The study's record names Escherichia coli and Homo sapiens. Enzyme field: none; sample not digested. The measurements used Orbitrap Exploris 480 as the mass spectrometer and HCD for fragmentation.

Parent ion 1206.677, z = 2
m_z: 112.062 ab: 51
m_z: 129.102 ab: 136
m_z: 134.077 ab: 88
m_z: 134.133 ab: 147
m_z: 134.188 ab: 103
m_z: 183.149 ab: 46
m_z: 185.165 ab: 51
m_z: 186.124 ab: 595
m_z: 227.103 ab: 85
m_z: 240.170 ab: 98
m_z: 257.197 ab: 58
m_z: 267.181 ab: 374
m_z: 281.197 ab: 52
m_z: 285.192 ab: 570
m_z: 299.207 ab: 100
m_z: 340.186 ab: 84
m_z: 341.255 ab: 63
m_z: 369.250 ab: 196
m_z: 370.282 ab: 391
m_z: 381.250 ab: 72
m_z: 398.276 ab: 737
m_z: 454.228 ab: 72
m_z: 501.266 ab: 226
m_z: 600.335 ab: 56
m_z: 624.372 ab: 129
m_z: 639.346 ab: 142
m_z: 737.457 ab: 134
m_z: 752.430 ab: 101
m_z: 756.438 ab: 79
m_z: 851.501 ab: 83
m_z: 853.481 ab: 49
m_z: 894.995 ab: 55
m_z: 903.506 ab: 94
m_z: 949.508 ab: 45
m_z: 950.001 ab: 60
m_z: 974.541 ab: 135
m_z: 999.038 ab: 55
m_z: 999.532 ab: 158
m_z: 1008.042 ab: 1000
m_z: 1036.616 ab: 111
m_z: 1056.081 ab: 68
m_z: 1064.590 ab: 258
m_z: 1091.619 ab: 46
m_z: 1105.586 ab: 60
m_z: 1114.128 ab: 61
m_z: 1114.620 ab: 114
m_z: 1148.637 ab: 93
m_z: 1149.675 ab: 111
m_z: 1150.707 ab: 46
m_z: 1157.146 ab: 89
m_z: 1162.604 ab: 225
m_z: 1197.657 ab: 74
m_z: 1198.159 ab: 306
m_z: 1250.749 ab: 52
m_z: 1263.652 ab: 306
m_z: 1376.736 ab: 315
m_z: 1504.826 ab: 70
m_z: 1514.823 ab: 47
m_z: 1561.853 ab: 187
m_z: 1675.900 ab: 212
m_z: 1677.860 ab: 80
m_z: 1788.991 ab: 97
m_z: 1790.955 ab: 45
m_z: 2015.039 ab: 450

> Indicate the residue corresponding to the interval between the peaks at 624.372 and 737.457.
gap=113.085; residue=leucine or isoleucine (L/I); residue mass=113.084

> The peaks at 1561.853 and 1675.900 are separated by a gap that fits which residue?
The match is asparagine (N): gap 114.047, residue mass 114.043.

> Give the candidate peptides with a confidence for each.
GKVIPELNGKLTGMAFRVPTANV
Est. probability: 99%

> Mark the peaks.
y5+ = 501.27; y6+ = 600.34; y7+ = 756.44; y8+ = 903.51; y9+ = 974.54; y10+ = 1105.59; y11+ = 1162.60; y12+ = 1263.65; y13+ = 1376.74; y14+ = 1504.83; y15+ = 1561.85; y16+ = 1675.90; y17+ = 1788.99; y17++ = 895.00; y19++ = 1008.04; y20++ = 1064.59; y21++ = 1114.13; b2+ = 186.12; b3+ = 285.19; b4+ = 398.28; b6+ = 624.37; b7+ = 737.46; b8+ = 851.50; b10+ = 1036.62; b12+ = 1250.75; y19-H2O++ = 999.04; y19-NH3++ = 999.53; b3-H2O+ = 267.18; b4-NH3+ = 381.25; a3+ = 257.20; a4+ = 370.28; p-NH3++ = 1198.16; int PE = 227.10; int GKL = 299.21; int IPE = 340.19; int KVI = 341.26; int PELN = 454.23; int PELNGK = 639.35; y21++ isotope = 1114.62

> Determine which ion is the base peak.
m/z 1008.042 is y19++: the last 19 residues (PELNGKLTGMAFRVPTANV), charge 2+.